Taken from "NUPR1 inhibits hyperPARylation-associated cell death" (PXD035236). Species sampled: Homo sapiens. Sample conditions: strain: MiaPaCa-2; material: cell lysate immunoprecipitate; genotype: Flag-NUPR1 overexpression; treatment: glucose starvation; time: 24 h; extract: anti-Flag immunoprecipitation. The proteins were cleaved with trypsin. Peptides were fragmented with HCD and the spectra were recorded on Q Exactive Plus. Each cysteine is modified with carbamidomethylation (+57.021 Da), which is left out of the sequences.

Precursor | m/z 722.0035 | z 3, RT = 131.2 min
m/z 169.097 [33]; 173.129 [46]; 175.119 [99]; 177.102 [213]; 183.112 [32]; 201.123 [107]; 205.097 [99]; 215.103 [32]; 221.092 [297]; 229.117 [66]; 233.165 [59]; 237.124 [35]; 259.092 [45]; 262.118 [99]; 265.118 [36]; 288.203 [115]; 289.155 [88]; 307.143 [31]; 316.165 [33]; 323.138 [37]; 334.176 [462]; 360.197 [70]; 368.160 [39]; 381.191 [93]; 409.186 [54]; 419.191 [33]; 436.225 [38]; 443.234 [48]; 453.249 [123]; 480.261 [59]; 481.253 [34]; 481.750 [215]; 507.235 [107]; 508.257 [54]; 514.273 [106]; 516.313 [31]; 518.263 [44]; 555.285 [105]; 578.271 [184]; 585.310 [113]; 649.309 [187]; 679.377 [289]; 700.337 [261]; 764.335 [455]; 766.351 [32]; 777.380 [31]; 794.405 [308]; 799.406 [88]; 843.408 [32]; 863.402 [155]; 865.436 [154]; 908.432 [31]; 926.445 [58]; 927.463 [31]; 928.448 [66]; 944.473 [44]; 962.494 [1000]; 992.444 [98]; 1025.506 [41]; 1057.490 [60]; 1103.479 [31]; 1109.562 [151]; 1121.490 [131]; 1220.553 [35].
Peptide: GFGFVTYATVEEVDAAM(+15.99)NAR
Estimated probability: 99%
Elemental formula: C95H142N24O32S; Intensity explained: 42%; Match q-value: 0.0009; Residues whose order the peaks leave open: G1-F2, T6-A8, N18-A19
Annotation:
m/z 169.097 [33] (?); 173.129 [46] (?); 175.119 [99] (y1); 177.102 [213] (a2); 183.112 [32] (?); 201.123 [107] (?); 205.097 [99] (b2); 215.103 [32] (?); 221.092 [297] (?); 229.117 [66] (?); 233.165 [59] (?); 237.124 [35] (?); 259.092 [45] (?); 262.118 [99] (b3); 265.118 [36] (?); 288.203 [115] (?); 289.155 [88] (?); 307.143 [31] (?); 316.165 [33] (?); 323.138 [37] (?); 334.176 [462] (?); 360.197 [70] (y3); 368.160 [39] (?); 381.191 [93] (a4); 409.186 [54] (b4); 419.191 [33] (?); 436.225 [38] (?); 443.234 [48] (y4-CH4SO); 453.249 [123] (?); 480.261 [59] (a5); 481.253 [34] (?); 481.750 [215] (?); 507.235 [107] (y4); 508.257 [54] (b5); 514.273 [106] (y5-CH4SO); 516.313 [31] (?); 518.263 [44] (?); 555.285 [105] (?); 578.271 [184] (y5); 585.310 [113] (y6-CH4SO); 649.309 [187] (y6); 679.377 [289] (?); 700.337 [261] (y7-CH4SO); 764.335 [455] (y7); 766.351 [32] (?); 777.380 [31] (?); 794.405 [308] (?); 799.406 [88] (y8-CH4SO); 843.408 [32] (b8); 863.402 [155] (y8); 865.436 [154] (?); 908.432 [31] (?); 926.445 [58] (b9-H2O); 927.463 [31] (?); 928.448 [66] (y9-CH4SO); 944.473 [44] (?); 962.494 [1000] (?); 992.444 [98] (y9); 1025.506 [41] (b10-H2O); 1057.490 [60] (y10-CH4SO); 1103.479 [31] (y10-H2O); 1109.562 [151] (?); 1121.490 [131] (y10); 1220.553 [35] (y11).